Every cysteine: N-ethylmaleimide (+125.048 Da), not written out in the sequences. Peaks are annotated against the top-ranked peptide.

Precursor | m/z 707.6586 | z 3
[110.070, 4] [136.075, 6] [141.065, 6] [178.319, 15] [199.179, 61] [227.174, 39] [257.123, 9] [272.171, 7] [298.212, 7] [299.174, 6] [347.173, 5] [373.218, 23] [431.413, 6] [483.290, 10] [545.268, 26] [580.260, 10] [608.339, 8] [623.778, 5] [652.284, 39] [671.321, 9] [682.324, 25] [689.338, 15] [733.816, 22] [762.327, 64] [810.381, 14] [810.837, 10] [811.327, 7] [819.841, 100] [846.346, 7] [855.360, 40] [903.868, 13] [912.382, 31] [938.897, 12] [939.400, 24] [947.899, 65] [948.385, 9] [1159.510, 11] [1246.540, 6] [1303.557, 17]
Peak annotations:
* 272.17 = y2
* 373.22 = y3
* 545.27 = y5
* 682.32 = y6
* 810.38 = y7
* 1159.51 = y10
* 580.26 = y10^2+
* 1246.54 = y11
* 623.78 = y11^2+
* 1303.56 = y12
* 652.28 = y12^2+
* 733.82 = y13^2+
* 762.33 = y14^2+
* 819.84 = y15^2+
* 855.36 = y16^2+
* 912.38 = y17^2+
* 947.90 = y18^2+
* 227.17 = b2
* 298.21 = b3
* 483.29 = b5
* 810.84 = y15-H2O^2+
* 811.33 = y15-NH3^2+
* 846.35 = y16-H2O^2+
* 903.87 = y17-NH3^2+
* 938.90 = y18-H2O^2+
* 199.18 = a2
* 257.12 = internal ANA
* 110.07 = immonium H
* 136.08 = immonium Y
* 939.40 = y18-H2O^2+ 13C
Peptide candidates: {"LLANADGYGSGYEQHGDTPR": 0.99}
Modifications: none | Elemental formula: C90H133N27O33 | Calculated monoisotopic mass: 2119.9559 Da | Precursor mass error: -0.9 ppm | Explained intensity: 90% | Measured neutral mass: 2119.954 Da

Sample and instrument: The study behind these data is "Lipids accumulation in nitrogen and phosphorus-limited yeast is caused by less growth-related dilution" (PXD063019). The study covers Yarrowia lipolytica and Rhodotorula toruloides. Sample details: strain: IFO0880; material: cells; method: label-free data-dependent acquisition, Orbitrap Fusion Lumos. Protein digestion was performed with trypsin. Fragmentation by HCD.